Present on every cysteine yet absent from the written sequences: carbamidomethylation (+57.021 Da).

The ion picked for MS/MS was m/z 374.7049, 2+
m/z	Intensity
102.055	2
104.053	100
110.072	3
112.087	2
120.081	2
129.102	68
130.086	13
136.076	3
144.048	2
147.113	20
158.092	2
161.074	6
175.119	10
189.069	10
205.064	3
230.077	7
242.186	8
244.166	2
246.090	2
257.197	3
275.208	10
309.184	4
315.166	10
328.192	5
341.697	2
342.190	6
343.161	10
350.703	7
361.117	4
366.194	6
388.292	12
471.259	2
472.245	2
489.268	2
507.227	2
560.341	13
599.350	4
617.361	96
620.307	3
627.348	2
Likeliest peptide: MGGDLKK 0.99
Molecular formula: C31H57N9O10S | Theoretical neutral mass: 747.3949 Da | Precursor error: +0.4 ppm | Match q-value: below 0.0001 | Protein: tyrosine--tRNA ligase (AXG93_146s1450, A0A176W7M9) | Residues whose order the peaks leave open: none
What each peak is:
147.113 y1
275.208 y2
388.292 y3
560.341 y5
617.361 y6
309.184 y6²⁺
189.069 b2
246.090 b3
361.117 b4
129.102 y1-H2O
130.086 y1-NH3
257.197 y2-H2O
599.350 y6-H2O
161.074 a2
366.194 parent-NH3²⁺
230.077 int(GGD)
242.186 int(LK)
343.161 int(GGDL)
104.053 immonium M

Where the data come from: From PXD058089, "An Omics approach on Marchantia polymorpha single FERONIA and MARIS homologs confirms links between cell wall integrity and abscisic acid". Organism of origin: Marchantia polymorpha. Recorded for this sample: run type: fraction series; material: thallus with rhizoids; pooled conditions: Tak-1, Tak-2, Mpfer-1, Mpmri-1; extract: strong cation exchange fractionation; fraction: SCX fraction 8. The proteins had been digested by trypsin. The fragmentation method was HCD, and the measurements were made on Q Exactive Plus.